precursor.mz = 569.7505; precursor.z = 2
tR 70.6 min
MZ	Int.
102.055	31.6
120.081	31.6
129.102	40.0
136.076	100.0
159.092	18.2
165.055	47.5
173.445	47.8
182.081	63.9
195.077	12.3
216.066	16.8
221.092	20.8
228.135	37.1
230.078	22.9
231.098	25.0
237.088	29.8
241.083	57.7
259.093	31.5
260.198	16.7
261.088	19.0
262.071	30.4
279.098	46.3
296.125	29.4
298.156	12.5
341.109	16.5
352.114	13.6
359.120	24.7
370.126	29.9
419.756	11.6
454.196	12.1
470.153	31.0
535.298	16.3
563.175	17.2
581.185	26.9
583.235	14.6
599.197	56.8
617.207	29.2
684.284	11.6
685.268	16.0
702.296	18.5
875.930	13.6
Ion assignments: y1 at 182.081 | y2 at 296.125 | b2 at 259.093 | b6 at 617.207 | y2-17 at 279.098 | b2-18 at 241.083 | b3-18 at 370.126 | b6-18 at 599.197 | a1 at 102.055 | a2 at 231.098 | internal LN at 228.135 | internal DGG at 230.078 | internal EDGG at 359.120 | Y immonium at 136.076
Possible peptides: {"EEEDGGLLNY": 0.90}
Modifications: none
Chemical formula: C48H71N11O21
Precursor mass error: +3.4 ppm
Explained intensity: 51%
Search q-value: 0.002
Protein: Condensin complex subunit 3 (NCAPG, Q9BPX3)
Residues whose order the peaks leave open: E3-G6

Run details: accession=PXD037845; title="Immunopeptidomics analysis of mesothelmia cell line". The sample analysed here came from Homo sapiens. No protease step here; the peptides were measured undigested. The mass spectrometer used for acquisition was Orbitrap Fusion.